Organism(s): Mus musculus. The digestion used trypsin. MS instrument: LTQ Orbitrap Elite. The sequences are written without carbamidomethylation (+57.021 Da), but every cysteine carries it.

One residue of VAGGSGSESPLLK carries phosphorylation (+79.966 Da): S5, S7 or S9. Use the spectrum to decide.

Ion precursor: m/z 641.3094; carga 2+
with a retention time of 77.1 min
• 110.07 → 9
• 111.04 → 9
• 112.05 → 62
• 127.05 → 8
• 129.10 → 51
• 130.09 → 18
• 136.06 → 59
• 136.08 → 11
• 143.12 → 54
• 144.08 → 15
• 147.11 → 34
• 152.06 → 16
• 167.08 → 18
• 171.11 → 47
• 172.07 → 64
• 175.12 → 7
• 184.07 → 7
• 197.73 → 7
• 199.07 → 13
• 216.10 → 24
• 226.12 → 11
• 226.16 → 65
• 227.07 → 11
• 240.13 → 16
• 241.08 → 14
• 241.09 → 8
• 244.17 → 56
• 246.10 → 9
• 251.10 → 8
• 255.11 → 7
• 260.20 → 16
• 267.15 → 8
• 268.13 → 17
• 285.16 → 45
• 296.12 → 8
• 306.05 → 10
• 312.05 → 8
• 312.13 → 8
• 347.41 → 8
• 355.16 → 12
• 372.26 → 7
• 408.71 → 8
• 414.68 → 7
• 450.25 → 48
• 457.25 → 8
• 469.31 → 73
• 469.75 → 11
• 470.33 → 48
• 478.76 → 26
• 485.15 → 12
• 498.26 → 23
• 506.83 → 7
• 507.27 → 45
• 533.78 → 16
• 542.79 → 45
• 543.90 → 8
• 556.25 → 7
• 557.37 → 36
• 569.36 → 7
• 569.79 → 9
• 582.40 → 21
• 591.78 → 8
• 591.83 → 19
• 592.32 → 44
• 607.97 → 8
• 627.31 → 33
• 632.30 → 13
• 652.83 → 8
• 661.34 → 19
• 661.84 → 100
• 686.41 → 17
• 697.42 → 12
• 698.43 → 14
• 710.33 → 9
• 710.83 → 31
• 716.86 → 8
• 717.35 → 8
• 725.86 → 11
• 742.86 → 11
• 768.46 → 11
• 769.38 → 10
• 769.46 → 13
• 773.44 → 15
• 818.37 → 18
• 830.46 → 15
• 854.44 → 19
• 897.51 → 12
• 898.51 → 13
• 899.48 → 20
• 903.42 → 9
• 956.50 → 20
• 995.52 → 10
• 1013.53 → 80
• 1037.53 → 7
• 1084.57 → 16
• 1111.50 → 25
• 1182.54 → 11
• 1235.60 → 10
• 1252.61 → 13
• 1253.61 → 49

For y7 at 773.44 and y8 at 830.46, S5 gives a match and placement on S7 gives none. ion(s): y5 at 557.37, y6 at 686.41 and y8 at 830.46 | fits: S5 | does not fit: S9. The peptide is VAGGS[+79.9663]GSESPLLK, with the modification on S5.

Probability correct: 99%
Fragment matches: 1013.53 is y11-H3PO4 | 143.12 is a2 | 129.10 is y1-H2O | 470.33 is y4 | 450.25 is y9-H3PO4^2 | 171.11 is b2 | 507.27 is y11-H3PO4^2 | 542.79 is y12-H3PO4^2 | 285.16 is b4 | 592.32 is prec-H3PO4^2 | 557.37 is y5 | 147.11 is y1 | 478.76 is y10-H3PO4^2 | 1111.50 is y11 | 899.48 is y9-H3PO4 | 956.50 is y10-H3PO4 | 130.09 is y1-NH3 | 686.41 is y6 | 1084.57 is y12-H3PO4 | 260.20 is y2 | 830.46 is y8 | 773.44 is y7 | 632.30 is prec-H2O^2 | 1182.54 is y12 | 267.15 is b4-H2O | 591.78 is y12^2 | 1037.53 is b12-H3PO4 | 556.25 is y11^2